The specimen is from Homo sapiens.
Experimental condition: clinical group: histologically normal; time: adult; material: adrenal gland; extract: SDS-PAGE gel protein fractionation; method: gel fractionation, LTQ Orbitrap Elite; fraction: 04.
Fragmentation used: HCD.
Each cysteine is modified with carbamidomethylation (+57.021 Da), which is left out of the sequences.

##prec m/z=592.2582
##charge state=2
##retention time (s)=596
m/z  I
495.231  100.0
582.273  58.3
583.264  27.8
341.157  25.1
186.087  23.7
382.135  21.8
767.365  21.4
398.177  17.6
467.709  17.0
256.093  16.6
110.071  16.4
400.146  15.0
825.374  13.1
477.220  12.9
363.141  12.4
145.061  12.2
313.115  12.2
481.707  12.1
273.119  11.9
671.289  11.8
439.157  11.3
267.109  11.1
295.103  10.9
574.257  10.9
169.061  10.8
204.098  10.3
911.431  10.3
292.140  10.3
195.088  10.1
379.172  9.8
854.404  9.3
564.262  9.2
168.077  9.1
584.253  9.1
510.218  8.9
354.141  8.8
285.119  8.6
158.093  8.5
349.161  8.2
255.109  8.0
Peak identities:
| m/z | ion |
|---|---|
| 110.071 | Imm-H |
| 145.061 | int GS |
| 158.093 | a2 |
| 168.077 | b2-H2O |
| 169.061 | b2-NH3 |
| 186.087 | b2 |
| 195.088 | int GH |
| 204.098 | y2 |
| 255.109 | b3-H2O |
| 256.093 | b3-NH3 |
| 273.119 | b3 |
| 292.140 | int PGH |
| 313.115 | b4-NH3 |
| 341.157 | y3 |
| 349.161 | int PGHG |
| 379.172 | int SPGH |
| 398.177 | y4 |
| 400.146 | b5-NH3 |
| 481.707 | b11-H2O++ |
| 495.231 | y5 |
| 510.218 | b12-H2O++ |
Rank 1: QGSGSGQSPGHGQ [99%]
Precursor mass error: +0.4 ppm
Share of listed intensity explained: 55%
Cleavages seen: 6 of 12
Source protein: Hornerin (HRNR, Q86YZ3)
Order not shown by the fragments: Q1-G2, G4-S8, G12-Q13